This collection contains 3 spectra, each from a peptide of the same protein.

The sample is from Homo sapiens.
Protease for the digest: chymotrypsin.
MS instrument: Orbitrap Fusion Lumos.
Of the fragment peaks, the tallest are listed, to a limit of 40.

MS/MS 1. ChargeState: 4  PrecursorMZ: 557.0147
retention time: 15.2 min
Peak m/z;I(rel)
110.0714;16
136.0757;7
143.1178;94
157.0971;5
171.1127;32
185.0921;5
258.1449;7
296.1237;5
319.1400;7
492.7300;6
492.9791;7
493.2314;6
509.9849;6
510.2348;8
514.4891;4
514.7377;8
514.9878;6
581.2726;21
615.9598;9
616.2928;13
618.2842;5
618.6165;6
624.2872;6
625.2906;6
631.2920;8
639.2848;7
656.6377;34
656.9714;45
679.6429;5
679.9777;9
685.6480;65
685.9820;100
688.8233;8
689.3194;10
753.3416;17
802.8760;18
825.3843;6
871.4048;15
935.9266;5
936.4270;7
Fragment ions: 319.1400 = y2 +HY, 493.2314 = y8++, 639.2848 = y10++ +YE, 688.8233 = y11++ +V, 753.3416 = y12++ +E, 802.8760 = y13++ +V, 871.4048 = y14++ +H, 581.2726 = y14+++, 935.9266 = y15++ +E, 624.2872 = y15+++, 656.6377 = y16+++ +P, 492.7300 = y16++++, 685.6480 = y17+++ +S, 514.4891 = y17++++, 171.1127 = b2 +GL, 258.1449 = b3 +S, 143.1178 = a2, 157.0971 = internal-SP-CO, 185.0921 = internal-SP, 110.0714 = imm H, 136.0757 = imm Y, 492.9791 = y16++++ M+1, 514.7377 = y17++++ M+1, 514.9878 = y17++++ M+2, 656.9714 = y16+++ M+1, 685.9820 = y17+++ M+1, 689.3194 = y11++ M+1, 936.4270 = y15++ M+1
Possible sequences: {"GLSPEHVEVYERTHGQSHY": "99%"}

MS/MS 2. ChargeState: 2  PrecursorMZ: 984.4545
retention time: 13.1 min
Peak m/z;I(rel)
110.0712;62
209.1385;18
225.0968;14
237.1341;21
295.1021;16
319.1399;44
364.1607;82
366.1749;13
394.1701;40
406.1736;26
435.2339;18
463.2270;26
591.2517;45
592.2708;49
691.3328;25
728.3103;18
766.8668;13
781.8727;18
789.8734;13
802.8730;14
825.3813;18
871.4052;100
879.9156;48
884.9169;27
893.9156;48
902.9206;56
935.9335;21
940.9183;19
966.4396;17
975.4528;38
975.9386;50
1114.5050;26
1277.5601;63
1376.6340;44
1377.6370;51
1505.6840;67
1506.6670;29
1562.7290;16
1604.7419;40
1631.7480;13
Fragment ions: 319.1399 = y2 +HY, 406.1736 = y3 +S, 591.2517 = y5 +GQ, 728.3103 = y6 +H, 1114.5050 = y9 +ERT, 1277.5601 = y10 +Y, 1376.6340 = y11 +V, 1505.6840 = y12 +E, 1604.7419 = y13 +V, 802.8730 = y13++, 871.4052 = y14++ +H, 935.9335 = y15++ +E, 364.1607 = b3 +PEH, 463.2270 = b4 +V, 592.2708 = b5 +E, 691.3328 = b6 +V, 1377.6370 = b11, 1562.7290 = b13 +GQ, 781.8727 = b13++, 825.3813 = b14++ +S, 893.9156 = b15++ +H, 1631.7480 = b14-H2O, 884.9169 = b15-H2O++, 435.2339 = a4, 975.4528 = precursor-H2O++, 975.9386 = precursor-NH3++, 209.1385 = internal-HV-CO, 225.0968 = internal-SH, 237.1341 = internal-HV, 366.1749 = internal-EHV, 110.0712 = imm H
Possible sequences: {"PEHVEVYERTHGQSHY": "99%"}

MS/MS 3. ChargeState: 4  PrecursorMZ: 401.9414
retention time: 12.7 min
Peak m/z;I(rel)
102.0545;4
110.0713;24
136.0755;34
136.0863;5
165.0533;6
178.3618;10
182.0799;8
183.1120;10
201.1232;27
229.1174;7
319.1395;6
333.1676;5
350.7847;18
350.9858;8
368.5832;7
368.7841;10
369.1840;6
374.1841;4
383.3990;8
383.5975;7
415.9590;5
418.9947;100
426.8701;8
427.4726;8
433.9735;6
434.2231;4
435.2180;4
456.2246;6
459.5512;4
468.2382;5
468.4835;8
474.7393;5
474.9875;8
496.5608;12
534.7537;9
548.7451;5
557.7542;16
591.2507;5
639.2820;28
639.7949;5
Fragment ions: 182.0799 = y1 +Y, 319.1395 = y2 +H, 591.2507 = y5 +GQS, 557.7542 = y9++, 639.2820 = y10++ +Y, 459.5512 = y11+++ +V, 229.1174 = b2 +VE, 548.7451 = y9-H2O++, 201.1232 = a2, 102.0545 = imm E, 110.0713 = imm H, 136.0755 = imm Y
Possible sequences: {"VEVYERTHGQSHY": "99%"}

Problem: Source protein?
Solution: Protamine-2 (PRM2, P04554).

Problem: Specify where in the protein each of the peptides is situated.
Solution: GLSPEHVEVYERTHGQSHY (35-53), PEHVEVYERTHGQSHY (38-53), VEVYERTHGQSHY (41-53).

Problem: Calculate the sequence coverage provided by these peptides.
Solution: 19 of its 102 residues (19%).